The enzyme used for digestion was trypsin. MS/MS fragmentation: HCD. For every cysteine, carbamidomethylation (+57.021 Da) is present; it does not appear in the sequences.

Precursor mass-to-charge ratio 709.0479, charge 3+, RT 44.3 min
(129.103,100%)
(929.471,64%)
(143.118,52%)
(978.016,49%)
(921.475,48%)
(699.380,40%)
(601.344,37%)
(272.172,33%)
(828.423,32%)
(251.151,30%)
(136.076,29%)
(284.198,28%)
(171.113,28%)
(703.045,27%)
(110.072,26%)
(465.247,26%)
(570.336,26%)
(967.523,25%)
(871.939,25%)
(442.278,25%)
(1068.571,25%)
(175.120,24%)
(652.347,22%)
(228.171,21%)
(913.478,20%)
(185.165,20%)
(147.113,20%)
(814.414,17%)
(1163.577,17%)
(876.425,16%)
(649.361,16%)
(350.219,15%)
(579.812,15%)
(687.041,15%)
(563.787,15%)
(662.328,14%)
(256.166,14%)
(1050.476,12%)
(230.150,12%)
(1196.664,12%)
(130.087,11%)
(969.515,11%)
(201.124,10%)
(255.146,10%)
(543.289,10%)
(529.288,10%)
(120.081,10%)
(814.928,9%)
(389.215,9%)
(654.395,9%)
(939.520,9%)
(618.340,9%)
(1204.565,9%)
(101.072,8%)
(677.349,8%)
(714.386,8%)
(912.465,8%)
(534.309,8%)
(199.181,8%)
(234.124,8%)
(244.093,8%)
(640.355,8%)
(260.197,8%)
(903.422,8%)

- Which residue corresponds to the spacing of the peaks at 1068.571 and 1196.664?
  The observed gap, 128.093, agrees with the residue mass of lysine (K), 128.095.

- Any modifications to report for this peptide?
  Negative.

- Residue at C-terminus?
  Arginine, written R.

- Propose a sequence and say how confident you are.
  GLLVDRPSETKTEEQGIPR, probability 99%

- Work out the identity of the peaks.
  929.471 y8, 143.118 a2, 978.016 y17 2+, 921.475 y16 2+, 699.380 y6, 272.172 y2, 828.423 y7, 284.198 b3, 171.113 b2, 703.045 precursor-H2O 3+, 570.336 y5, 967.523 b9, 871.939 y15 2+, 442.278 y4, 1068.571 b10, 175.120 y1, 652.347 y17 3+, 649.361 b12 2+, 579.812 y10 2+, 230.150 int. TK, 1196.664 b11, 255.146 y2-NH3, 529.288 y9 2+, 654.395 b6, 101.072 Imm-Q, 912.465 y16-H2O 2+, 640.355 b12-H2O 2+